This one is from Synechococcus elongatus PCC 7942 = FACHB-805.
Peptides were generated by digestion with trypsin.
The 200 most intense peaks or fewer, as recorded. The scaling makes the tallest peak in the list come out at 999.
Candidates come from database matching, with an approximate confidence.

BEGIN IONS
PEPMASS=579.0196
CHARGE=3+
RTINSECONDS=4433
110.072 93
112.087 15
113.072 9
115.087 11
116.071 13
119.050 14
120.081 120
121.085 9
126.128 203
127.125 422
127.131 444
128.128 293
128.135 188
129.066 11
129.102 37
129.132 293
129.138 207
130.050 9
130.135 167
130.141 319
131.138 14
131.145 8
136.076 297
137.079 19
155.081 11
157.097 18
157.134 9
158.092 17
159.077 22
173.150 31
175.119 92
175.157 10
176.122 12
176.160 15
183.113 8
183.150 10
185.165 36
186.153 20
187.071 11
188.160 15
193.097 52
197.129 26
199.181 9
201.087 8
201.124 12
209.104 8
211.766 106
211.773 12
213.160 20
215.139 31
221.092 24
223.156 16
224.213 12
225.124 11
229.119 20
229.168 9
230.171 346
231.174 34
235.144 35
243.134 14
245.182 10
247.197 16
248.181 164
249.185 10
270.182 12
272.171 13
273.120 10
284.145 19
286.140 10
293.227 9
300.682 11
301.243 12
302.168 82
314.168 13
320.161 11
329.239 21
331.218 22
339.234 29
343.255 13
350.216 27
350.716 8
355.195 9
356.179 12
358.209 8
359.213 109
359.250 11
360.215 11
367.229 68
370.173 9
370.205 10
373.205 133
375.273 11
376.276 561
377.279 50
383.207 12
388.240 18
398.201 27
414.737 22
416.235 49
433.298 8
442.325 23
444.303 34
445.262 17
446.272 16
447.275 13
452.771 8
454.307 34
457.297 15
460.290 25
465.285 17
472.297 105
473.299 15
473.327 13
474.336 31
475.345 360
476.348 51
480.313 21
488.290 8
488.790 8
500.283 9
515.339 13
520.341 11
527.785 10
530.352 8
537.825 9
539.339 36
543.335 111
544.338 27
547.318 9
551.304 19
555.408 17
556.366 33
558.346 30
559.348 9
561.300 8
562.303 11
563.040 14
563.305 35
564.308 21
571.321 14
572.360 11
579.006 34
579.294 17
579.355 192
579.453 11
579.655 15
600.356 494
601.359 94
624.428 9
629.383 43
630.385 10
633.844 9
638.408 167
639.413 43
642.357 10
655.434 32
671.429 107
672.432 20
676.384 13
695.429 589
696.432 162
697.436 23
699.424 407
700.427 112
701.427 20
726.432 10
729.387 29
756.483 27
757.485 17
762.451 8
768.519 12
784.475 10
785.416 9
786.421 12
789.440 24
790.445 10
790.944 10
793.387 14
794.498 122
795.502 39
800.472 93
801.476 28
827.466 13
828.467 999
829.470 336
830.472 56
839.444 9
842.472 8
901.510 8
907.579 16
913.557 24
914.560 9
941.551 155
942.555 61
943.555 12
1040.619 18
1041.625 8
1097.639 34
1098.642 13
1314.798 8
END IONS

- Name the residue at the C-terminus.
  K, that is, lysine.

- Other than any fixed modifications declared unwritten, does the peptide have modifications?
  Yes (a TMT 6/10/11-plex tag on the N-terminus and a TMT 6/10/11-plex tag on K12).

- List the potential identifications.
  1. [+229.1629]-EIAGVEIVGYVK[+229.1629]: very strong

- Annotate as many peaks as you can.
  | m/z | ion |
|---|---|
| 126.13 | reporter |
| 127.13 | reporter |
| 127.13 | reporter |
| 128.13 | reporter |
| 128.14 | reporter |
| 129.07 | internal-AG |
| 129.10 | internal-GV-CO |
| 129.13 | reporter |
| 129.14 | reporter |
| 130.14 | reporter |
| 130.14 | reporter |
| 131.14 | reporter |
| 131.15 | reporter |
| 136.08 | Y immonium |
| 137.08 | Y immonium M+1 |
| 157.10 | internal-GV |
| 185.17 | internal-IV-CO |
| 193.10 | internal-GY-CO |
| 201.12 | internal-VE-CO |
| 213.16 | internal-IV |
| 215.14 | internal-EI-CO |
| 221.09 | internal-GY |
| 225.12 | internal-EI-H2O |
| 229.12 | internal-VE |
| 230.17 | whole tag |
| 231.17 | whole tag M+1 |
| 243.13 | internal-EI |
| 270.18 | internal-IVG |
| 286.14 | internal-GVE |
| 320.16 | internal-VGY |
| 331.22 | a1+ |
| 359.21 | b1+ |
| 359.25 | y1-NH3+ |
| 360.22 | b1+ M+1 |
| 376.28 | y1+ |
| 377.28 | y1+ M+1 |
| 444.30 | a2+ |
| 472.30 | b2+ |
| 473.30 | b2+ M+1 |
| 475.35 | y2+ |
| 476.35 | y2+ M+1 |
| 515.34 | a3+ |
| 543.34 | b3+ |
| 544.34 | b3+ M+1 |
| 572.36 | a4+ |
| 600.36 | b4+ |
| 601.36 | b4+ M+1 |
| 638.41 | y3+ |
| 639.41 | y3+ M+1 |
| 671.43 | a5+ |
| 672.43 | a5+ M+1 |
| 695.43 | y4+ |
| 696.43 | y4+ M+1 |
| 697.44 | y4+ M+2 |
| 699.42 | b5+ |
| 700.43 | b5+ M+1 |
| 701.43 | b5+ M+2 |
| 794.50 | y5+ |
| 795.50 | y5+ M+1 |
| 800.47 | a6+ |
| 801.48 | a6+ M+1 |
| 828.47 | b6+ |
| 829.47 | b6+ M+1 |
| 830.47 | b6+ M+2 |
| 907.58 | y6+ |
| 913.56 | a7+ |
| 914.56 | a7+ M+1 |
| 941.55 | b7+ |
| 942.56 | b7+ M+1 |
| 943.56 | b7+ M+2 |
| 1040.62 | b8+ |
| 1041.63 | b8+ M+1 |
| 1097.64 | b9+ |
| 1098.64 | b9+ M+1 |

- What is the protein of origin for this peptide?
  Chorismate synthase (aroC, Q31RS5), residues 146 to 157 (shared; other genes: 1).

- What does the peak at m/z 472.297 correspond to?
  The m/z 472.297 peak is b2+, meaning the first 2 residues (EI), charge 1+.

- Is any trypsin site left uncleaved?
  None were missed.